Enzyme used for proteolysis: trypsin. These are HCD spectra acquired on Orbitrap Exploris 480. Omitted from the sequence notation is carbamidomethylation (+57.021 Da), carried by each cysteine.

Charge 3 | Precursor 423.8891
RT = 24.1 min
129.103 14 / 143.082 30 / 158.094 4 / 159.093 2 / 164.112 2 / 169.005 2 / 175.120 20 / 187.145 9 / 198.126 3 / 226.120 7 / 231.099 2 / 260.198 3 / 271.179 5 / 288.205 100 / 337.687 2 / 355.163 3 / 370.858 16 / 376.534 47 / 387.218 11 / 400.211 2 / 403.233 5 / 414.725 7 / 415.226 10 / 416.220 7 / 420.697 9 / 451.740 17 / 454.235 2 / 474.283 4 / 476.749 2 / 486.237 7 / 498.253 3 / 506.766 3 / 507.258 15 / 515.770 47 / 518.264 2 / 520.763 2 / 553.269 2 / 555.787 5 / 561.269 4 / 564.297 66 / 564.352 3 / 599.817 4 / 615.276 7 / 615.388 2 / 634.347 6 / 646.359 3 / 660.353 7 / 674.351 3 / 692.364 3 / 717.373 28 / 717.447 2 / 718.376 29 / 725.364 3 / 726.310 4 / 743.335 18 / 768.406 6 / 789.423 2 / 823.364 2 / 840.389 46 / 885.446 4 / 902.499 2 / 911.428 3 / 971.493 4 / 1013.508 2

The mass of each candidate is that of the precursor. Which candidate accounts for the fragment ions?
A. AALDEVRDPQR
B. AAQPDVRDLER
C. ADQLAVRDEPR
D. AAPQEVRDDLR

D - AAPQEVRDDLR. Matched ions (b and y): 4 for A, 5 for B, 2 for C and 11 for D.

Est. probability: 99%
Assignments: 143.08 = b2, 158.09 = y1-NH3, 175.12 = y1, 198.13 = internal PQ-CO, 226.12 = internal PQ, 271.18 = y2-NH3, 288.21 = y2, 337.69 = y5^2+, 355.16 = internal PQE, 376.53 = y9^3+, 387.22 = y6^2+, 400.21 = y10^3+, 403.23 = y3, 451.74 = y7^2+, 454.24 = internal PQEV, 486.24 = internal VRDD, 506.77 = y8-H2O^2+, 507.26 = y8-NH3^2+, 515.77 = y8^2+, 518.26 = y4, 555.79 = y9-NH3^2+, 564.30 = y9^2+, 599.82 = y10^2+, 725.36 = internal PQEVRD, 885.45 = y7-NH3, 1013.51 = y8-NH3